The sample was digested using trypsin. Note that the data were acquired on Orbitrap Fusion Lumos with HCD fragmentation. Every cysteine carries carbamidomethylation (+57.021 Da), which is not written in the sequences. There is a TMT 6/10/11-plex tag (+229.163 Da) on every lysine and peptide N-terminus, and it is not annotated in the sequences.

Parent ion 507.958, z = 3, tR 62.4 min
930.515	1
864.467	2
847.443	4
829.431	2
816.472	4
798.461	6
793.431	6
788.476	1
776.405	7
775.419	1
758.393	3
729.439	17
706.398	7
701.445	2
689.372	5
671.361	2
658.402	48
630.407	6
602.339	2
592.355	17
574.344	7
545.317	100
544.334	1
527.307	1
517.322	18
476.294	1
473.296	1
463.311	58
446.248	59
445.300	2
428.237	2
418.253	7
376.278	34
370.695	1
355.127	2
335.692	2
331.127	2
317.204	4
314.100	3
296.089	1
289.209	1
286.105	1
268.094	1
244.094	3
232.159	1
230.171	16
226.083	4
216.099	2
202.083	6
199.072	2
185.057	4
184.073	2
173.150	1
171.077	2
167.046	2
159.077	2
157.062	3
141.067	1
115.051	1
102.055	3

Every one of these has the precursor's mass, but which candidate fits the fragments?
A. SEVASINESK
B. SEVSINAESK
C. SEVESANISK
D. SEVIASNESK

D, SEVIASNESK. Matched fragment ions of the b and y series: 10 for A, 8 for B, 6 for C and 14 for D.

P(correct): 0.99
Peak identities:
mz,ion
102.055,immonium E
141.067,internal-AS-H2O
159.077,internal-AS
184.073,internal-SN-H2O
202.083,internal-SN
216.099,internal-NE-CO
226.083,internal-NE-H2O
230.171,tag ion
232.159,y2++
244.094,internal-NE
289.209,a1+
317.204,b1+
331.127,internal-SNE
376.278,y1+
418.253,a2+
428.237,b2-H2O+
445.300,y2-H2O+
446.248,b2+
463.311,y2+
517.322,a3+
527.307,b3-H2O+
545.317,b3+
574.344,y3-H2O+
592.355,y3+
630.407,a4+
658.402,b4+
689.372,y4-NH3+
701.445,a5+
706.398,y4+
729.439,b5+
775.419,y5-H2O+
776.405,y5-NH3+
788.476,a6+
793.431,y5+
798.461,b6-H2O+
816.472,b6+
847.443,y6-NH3+
864.467,y6+
930.515,b7+